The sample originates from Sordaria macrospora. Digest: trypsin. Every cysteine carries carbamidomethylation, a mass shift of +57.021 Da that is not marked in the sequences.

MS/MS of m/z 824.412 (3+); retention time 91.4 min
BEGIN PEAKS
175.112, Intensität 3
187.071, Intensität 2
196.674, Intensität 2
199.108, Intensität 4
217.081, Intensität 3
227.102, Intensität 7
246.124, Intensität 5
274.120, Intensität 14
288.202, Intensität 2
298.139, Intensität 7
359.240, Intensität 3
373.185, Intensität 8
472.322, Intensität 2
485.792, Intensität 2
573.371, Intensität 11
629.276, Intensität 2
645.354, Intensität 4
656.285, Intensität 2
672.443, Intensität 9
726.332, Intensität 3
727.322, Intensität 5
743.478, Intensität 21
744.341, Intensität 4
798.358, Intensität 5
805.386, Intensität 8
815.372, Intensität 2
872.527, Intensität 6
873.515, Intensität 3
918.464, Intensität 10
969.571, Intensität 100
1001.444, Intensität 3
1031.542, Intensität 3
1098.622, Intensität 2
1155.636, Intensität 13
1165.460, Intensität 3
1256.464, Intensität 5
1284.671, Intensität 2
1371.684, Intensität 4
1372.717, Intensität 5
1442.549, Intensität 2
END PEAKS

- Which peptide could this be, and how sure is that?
  1) SWVWNAAADVSEGEPEAVTLAIR	99%

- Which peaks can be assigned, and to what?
  y9 = 969.571, y7 = 743.478, b2 = 274.120, y11 = 1155.636, y5 = 573.371, y6 = 672.443, b3 = 373.185, int. EP = 227.102, int. PEA = 298.139, y8 = 872.527, b7-NH3 = 798.358, b6-NH3 = 727.322, a2 = 246.124, b6 = 744.341, int. EP-CO = 199.108, y3 = 359.240, int. SE = 217.081, b6-H2O = 726.332, b9 = 1001.444, b7 = 815.372, int. AD = 187.071, y4 = 472.322, y12 = 1284.671, y10 = 1098.622, y2 = 288.202, b5-NH3 = 656.285